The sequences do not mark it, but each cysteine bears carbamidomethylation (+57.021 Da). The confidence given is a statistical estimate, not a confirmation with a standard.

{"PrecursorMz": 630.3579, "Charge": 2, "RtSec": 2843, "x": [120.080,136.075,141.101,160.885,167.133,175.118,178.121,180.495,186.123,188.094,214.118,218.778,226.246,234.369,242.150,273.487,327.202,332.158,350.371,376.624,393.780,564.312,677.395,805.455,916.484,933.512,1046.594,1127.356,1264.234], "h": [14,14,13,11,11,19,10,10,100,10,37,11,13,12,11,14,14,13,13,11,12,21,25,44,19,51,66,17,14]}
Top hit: NVLQQLFLER (high)
Modified residues: none | Molecular formula: C57H94N16O16 | Error: -1.7 ppm | Explained intensity: 67% | Cleavages seen: 6 of 9 | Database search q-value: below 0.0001 | Source protein: Helicase ATP-binding domain-containing protein (Fjoh_2695, A5FGG0) | Position in protein: 960-969 | Observed mass: 1258.701 Da | Order taken from the database: N1-V2, F7-E9
Marked peaks:
  120.080 imm F
  175.118 y1
  186.123 a2
  214.118 b2
  242.150 int LQ
  327.202 b3
  564.312 y4
  677.395 y5
  805.455 y6
  916.484 y7-NH3
  933.512 y7
  1046.594 y8

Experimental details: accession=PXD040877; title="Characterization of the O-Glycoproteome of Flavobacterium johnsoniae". The origin of the sample is Flavobacterium johnsoniae UW101. The sample: strain: UW101; extract: SDS-PAGE gel bands, trypsin digest. The enzyme used for digestion was trypsin. These spectra were measured on Orbitrap Fusion Lumos.